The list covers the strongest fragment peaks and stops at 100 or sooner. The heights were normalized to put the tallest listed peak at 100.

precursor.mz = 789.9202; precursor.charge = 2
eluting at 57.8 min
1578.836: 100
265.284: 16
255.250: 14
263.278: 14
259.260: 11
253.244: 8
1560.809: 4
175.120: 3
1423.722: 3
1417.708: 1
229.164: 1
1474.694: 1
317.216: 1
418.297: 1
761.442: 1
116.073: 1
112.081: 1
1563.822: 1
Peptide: (+304.21)-LTNQQEASVER
Match confidence: 80%
Neutral mass: 1577.826 Da
Annotation: 175.120 y1, 418.297 b1, 761.442 b4, 1578.836 precursor

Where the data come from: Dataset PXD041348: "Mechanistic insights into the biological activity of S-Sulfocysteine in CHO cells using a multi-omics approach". Sampled organism(s): Cricetulus griseus. Recorded for this sample: run type: fraction series; strain: CHO-K1 GS; material: cells; extract: tryptic peptides, high pH reversed-phase fraction; fraction: fraction 1. Proteolysis was carried out with trypsin. Mass spectrometer: timsTOF Pro.